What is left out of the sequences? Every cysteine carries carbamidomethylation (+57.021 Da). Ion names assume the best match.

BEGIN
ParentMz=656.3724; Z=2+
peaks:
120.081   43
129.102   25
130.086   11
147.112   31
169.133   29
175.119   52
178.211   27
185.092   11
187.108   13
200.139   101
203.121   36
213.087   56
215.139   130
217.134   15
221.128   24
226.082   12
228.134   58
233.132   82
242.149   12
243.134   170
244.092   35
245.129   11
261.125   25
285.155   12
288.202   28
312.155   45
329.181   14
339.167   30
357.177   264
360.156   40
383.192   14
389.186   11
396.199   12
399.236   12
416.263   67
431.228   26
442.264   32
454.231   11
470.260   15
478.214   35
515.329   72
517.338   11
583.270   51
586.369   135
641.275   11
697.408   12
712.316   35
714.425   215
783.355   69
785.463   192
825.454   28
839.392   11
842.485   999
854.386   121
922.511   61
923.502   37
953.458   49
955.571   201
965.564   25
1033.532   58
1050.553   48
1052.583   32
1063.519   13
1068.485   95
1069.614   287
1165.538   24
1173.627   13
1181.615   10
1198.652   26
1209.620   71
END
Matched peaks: [(175.119, "y1"), (200.139, "internal NL-CO"), (215.139, "a2"), (226.082, "internal EN-H2O"), (228.134, "internal NL"), (242.149, "internal QL"), (243.134, "b2"), (244.092, "internal EN"), (285.155, "internal NLG"), (288.202, "y2"), (329.181, "a3"), (339.167, "b3-H2O"), (357.177, "b3"), (399.236, "y3-NH3"), (416.263, "y3"), (442.264, "a4"), (470.260, "b4"), (515.329, "y4"), (586.369, "y5"), (697.408, "y6-NH3"), (714.425, "y6"), (785.463, "y7"), (825.454, "y8-NH3"), (842.485, "y8"), (955.571, "y9"), (1052.583, "y10-NH3"), (1069.614, "y10"), (1181.615, "y11-NH3"), (1198.652, "y11")]
Rank 1: LENLGAQAVQLR (0.99)
Modifications: none; Elemental formula: C56H98N18O18; Calculated monoisotopic mass: 1310.7306 Da; Intensity explained: 69%; Backbone bonds with an ion: 11 of 11

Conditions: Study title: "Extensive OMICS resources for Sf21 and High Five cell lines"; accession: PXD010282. The study covers Spodoptera frugiperda and Trichoplusia ni. The digesting enzyme was trypsin. Fragment peaks have been charge-reduced to 1+ wherever their charge could be determined.